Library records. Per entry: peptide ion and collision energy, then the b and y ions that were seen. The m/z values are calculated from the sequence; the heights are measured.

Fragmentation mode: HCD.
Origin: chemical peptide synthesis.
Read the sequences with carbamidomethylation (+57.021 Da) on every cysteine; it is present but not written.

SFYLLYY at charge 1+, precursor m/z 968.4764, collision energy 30
• 235.11;31 b2
• 345.14;8 y2
• 398.17;100 b3
• 511.26;24 b4
• 624.34;5 b5

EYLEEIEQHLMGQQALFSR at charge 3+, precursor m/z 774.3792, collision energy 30
• 175.12;14 y1
• 262.15;21 y2
• 293.11;74 b2
• 361.20;2 y6^2+
• 406.20;12 b3
• 409.22;37 y3
• 522.30;27 y4
• 535.24;9 b4
• 593.34;43 y5
• 644.33;41 y11^2+
• 664.28;6 b5
• 708.36;13 y12^2+
• 721.40;38 y6
• 772.89;37 y13^2+
• 829.43;48 y14^2+
• 849.46;15 y7
• 893.95;61 y15^2+
• 906.48;100 y8
• 958.47;76 y16^2+
• 1015.01;59 y17^2+
• 1037.52;93 y9
• 1096.54;2 y18^2+
• 1150.60;55 y10
• 1287.66;30 y11
• 1415.72;7 y12
• 1544.76;2 y13

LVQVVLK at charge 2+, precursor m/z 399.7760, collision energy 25
• 147.11;12 y1
• 213.16;44 b2
• 260.20;17 y2
• 293.70;3 y5^2+
• 341.22;9 b3
• 343.23;5 y6^2+
• 359.27;15 y3
• 440.29;10 b4
• 458.33;18 y4
• 539.36;3 b5
• 586.39;100 y5
• 685.46;29 y6

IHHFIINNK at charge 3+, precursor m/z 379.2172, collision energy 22
• 147.11;5 y1
• 194.61;2 b3^2+
• 244.65;4 y4^2+
• 251.15;8 b2
• 261.16;12 y2
• 268.14;8 b4^2+
• 301.19;3 y5^2+
• 324.68;18 b5^2+
• 374.72;6 y6^2+
• 375.20;29 y3
• 381.23;5 b6^2+
• 388.21;34 b3
• 438.25;4 b7^2+
• 443.25;25 y7^2+
• 488.28;68 y4
• 495.27;2 b8^2+
• 511.78;100 y8^2+
• 535.28;28 b4
• 601.37;11 y5
• 648.36;13 b5
• 748.44;9 y6
• 761.45;2 b6
• 885.49;2 y7

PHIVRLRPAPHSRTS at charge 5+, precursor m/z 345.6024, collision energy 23
• 106.05;4 y1
• 207.10;4 y2
• 225.62;6 y4^2+
• 235.12;20 b2
• 284.82;2 y8^3+
• 291.52;7 b7^3+
• 302.19;2 b5^2+
• 342.67;8 y6^2+
• 347.55;30 b9^3+
• 363.20;13 y3
• 374.54;2 y10^3+
• 379.90;14 b10^3+
• 425.59;3 b11^3+
• 426.72;3 y8^2+
• 436.78;1 b7^2+
• 450.23;100 y4
• 454.60;2 b12^3+
• 459.60;10 y12^3+
• 497.30;21 y13^3+
• 520.83;18 b9^2+
• 569.35;3 b10^2+
• 587.29;6 y5
• 684.34;2 y6

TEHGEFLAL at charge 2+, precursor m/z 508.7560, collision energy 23
• 132.10;58 y1
• 203.14;65 y2
• 316.22;2 y3
• 351.15;1 b6^2+
• 368.16;2 b3
• 407.69;14 b7^2+
• 443.21;23 b8^2+
• 554.22;7 b5
• 701.29;28 b6
• 814.37;100 b7
• 885.41;98 b8

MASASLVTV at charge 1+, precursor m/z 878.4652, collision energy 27
• 203.08;4 b2
• 219.13;12 y2
• 290.12;7 b3
• 318.20;6 y3
• 361.15;15 b4
• 431.29;4 y4
• 448.19;26 b5
• 518.32;5 y5
• 561.27;100 b6
• 660.34;84 b7
• 676.39;3 y7
• 761.39;32 b8

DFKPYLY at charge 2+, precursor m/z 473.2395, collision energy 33
• 182.08;100 y1
• 263.10;5 b2
• 295.17;8 y2
• 391.20;7 b3
• 488.25;3 b4
• 555.28;4 y4
• 651.31;35 b5
• 683.38;17 y5
• 764.40;15 b6

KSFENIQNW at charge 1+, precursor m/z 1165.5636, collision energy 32
• 319.14;10 y2
• 363.20;9 b3
• 447.20;9 y3
• 492.25;32 b4
• 606.29;46 b5
• 719.37;100 b6
• 847.43;54 b7
• 961.47;40 b8

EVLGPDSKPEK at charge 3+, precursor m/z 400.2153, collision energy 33
• 147.11;34 y1
• 187.11;3 y3^2+
• 229.12;10 b2
• 251.16;1 y4^2+
• 276.16;8 y2
• 294.67;7 y5^2+
• 352.18;5 y6^2+
• 373.21;81 y3
• 400.71;100 y7^2+
• 429.22;97 y8^2+
• 485.76;7 y9^2+
• 501.30;10 y4
• 588.34;37 y5
• 703.36;64 y6
• 800.41;10 y7
• 857.44;18 y8